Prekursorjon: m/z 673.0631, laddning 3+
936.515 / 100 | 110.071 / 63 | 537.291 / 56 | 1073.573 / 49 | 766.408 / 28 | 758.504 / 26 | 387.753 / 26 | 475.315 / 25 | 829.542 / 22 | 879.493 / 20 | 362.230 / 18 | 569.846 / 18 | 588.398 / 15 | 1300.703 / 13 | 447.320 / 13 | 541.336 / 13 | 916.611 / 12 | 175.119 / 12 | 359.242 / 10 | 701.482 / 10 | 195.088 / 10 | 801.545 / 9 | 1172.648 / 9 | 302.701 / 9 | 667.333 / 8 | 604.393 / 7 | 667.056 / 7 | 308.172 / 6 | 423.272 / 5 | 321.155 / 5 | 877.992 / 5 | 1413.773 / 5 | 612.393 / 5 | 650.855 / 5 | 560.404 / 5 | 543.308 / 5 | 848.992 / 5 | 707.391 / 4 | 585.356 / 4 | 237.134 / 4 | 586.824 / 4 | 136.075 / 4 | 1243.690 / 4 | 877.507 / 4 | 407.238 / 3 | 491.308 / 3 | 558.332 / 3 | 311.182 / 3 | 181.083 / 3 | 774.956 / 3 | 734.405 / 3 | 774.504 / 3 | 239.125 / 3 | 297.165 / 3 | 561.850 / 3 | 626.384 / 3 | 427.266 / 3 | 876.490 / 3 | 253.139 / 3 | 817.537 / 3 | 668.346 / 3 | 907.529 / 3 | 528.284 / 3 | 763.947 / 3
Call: no peptide assigned
Observed mass: 2016.167 Da

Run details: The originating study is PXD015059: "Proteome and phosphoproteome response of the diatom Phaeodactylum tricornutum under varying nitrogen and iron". The sample analysed here came from Phaeodactylum tricornutum. Sample details: material: cells. The proteins underwent trypsin digestion. The instrument in this experiment was LTQ Orbitrap Velos.